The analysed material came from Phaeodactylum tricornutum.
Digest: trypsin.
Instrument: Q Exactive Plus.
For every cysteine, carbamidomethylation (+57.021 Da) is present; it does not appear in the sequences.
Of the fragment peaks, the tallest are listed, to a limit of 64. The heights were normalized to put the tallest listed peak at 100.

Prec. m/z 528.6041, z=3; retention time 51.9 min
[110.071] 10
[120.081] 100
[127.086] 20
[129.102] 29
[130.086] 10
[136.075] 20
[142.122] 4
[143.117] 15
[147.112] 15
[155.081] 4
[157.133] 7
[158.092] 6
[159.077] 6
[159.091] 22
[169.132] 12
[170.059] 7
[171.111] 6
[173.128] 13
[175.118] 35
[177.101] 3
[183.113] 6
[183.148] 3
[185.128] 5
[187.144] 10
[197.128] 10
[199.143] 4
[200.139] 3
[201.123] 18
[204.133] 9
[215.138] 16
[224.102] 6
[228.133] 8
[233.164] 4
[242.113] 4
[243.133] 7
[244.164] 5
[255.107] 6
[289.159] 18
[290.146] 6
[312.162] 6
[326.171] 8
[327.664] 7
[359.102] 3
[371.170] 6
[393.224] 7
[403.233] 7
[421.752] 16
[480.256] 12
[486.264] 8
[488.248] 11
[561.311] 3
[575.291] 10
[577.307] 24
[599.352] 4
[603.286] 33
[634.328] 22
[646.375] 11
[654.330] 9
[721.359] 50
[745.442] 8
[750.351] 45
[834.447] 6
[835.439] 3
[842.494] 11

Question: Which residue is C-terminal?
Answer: Arginine (R).

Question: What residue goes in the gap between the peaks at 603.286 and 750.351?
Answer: gap=147.065; residue=phenylalanine (F); residue mass=147.068

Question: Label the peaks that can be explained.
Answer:
| m/z | ion |
|---|---|
| 120.081 | imm F |
| 721.359 | y7 |
| 750.351 | b6 |
| 175.118 | y1 |
| 603.286 | b5 |
| 577.307 | y5 |
| 634.328 | y6 |
| 136.075 | imm Y |
| 127.086 | int GP-CO |
| 289.159 | y5^2 |
| 201.123 | int LS |
| 173.128 | int LS-CO |
| 480.256 | y4 |
| 575.291 | a5 |
| 393.224 | y3 |
| 834.447 | y8 |
| 224.102 | int SGP-H2O |
| 255.107 | b2-NH3 |
| 183.113 | int LS-H2O |
| 158.092 | y1-NH3 |
| 155.081 | int GP |
| 242.113 | int SGP |

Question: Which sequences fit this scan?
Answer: DRPYAFLSGPSFAR, probability 99%

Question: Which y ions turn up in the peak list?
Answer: y1, y3, y4, y5, y6, y7 and y8.

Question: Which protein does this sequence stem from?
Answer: Glycerol-3-phosphate dehydrogenase [NAD(+)] (PHATRDRAFT_8975, B7FQ11), residues 136 to 149.

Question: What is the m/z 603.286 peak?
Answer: At m/z 603.286: b5, corresponding to the first 5 residues (DRPYA), charge 1+.

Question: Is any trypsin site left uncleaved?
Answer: Count: 0.